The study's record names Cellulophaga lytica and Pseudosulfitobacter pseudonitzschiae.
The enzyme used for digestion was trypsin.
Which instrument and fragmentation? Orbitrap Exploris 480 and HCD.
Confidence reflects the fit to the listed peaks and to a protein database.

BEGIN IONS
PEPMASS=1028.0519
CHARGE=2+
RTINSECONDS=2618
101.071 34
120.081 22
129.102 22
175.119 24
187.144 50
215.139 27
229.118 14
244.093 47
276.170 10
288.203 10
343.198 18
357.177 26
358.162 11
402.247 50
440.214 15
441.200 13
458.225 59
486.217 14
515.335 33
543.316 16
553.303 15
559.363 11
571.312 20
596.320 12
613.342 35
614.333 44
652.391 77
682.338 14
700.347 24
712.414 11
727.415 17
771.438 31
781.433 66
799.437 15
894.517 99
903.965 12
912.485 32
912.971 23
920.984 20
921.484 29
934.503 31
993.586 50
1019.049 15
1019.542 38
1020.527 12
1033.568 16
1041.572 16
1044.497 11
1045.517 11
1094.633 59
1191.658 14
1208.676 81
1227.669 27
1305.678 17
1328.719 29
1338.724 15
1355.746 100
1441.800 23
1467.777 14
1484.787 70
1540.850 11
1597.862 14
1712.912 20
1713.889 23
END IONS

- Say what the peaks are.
  y1	175.12
y2	288.20
y3	402.25
y4	515.34
y5	652.39
y6	781.43
y7	894.52
y8	993.59
y9	1094.63
y10	1208.68
y11	1355.75
y12	1484.79
y13	1597.86
y13^2	799.44
y14	1712.91
y15^2	920.98
b2	215.14
b3	343.20
b4	458.23
b5	571.31
b6	700.35
y10-NH3	1191.66
y11-NH3	1338.72
b4-H2O	440.21
b4-NH3	441.20
b5-H2O	553.30
b6-H2O	682.34
b9-H2O	1044.50
a2	187.14
a5	543.32
precursor-H2O^2	1019.05
precursor-NH3^2	1019.54
int(DL)	229.12
int(QD)	244.09
int(LQD)	357.18
int(DLE)	358.16
int(QDLE)	486.22
imm. Q	101.07
imm. F	120.08
y15^2 isotope	921.48

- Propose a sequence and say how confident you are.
  TLQDLEFNTVLEHINLR
Certainty: 99%

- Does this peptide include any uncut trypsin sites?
  There are none.